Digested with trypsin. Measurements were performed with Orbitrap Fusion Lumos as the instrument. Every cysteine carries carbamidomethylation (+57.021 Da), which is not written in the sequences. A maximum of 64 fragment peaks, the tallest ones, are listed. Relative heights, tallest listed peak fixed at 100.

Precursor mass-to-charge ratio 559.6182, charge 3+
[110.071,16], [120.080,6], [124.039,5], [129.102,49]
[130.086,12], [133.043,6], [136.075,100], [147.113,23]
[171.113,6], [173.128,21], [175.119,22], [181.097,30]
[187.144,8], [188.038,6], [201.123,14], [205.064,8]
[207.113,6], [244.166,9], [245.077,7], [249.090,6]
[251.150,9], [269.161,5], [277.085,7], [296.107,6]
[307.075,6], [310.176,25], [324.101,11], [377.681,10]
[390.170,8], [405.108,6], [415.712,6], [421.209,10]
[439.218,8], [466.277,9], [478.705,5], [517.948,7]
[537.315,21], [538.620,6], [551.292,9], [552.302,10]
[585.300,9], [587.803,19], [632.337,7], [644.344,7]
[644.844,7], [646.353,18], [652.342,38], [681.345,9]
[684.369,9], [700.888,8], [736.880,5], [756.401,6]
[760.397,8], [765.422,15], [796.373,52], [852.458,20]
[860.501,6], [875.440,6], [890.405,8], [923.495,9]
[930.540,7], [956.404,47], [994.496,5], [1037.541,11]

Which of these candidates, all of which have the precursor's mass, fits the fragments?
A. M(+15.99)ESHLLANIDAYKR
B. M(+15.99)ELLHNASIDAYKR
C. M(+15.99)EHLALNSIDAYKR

Chosen: B (M(+15.99)ELLHNASIDAYKR). Matched ions (b and y): 8 for A, 15 for B and 9 for C.

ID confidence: 99%
Assigned peaks: imm Y (136.075); y5 (652.342); y1 (175.119); y4 (537.315); y7 (852.458); y10++ (587.803); imm H (110.071); y6 (765.422); y9 (1037.541); b6++ (377.681); y8 (923.495); y3 (466.277); b3 (390.170); y12++ (700.888); b2 (277.085); y11++ iso1 (644.844); y11++ (644.344); y13-H2O++ (756.401); a2 (249.090); y4++ (269.161)
Apparently also in the isolation window: YCDEIEYK/2 at m/z 560.24, with y1 (147.113); y2 (310.176); b2 (324.101); y3 (439.218); y4 (552.302); y5 (681.345); y6 (796.373); y7 (956.404)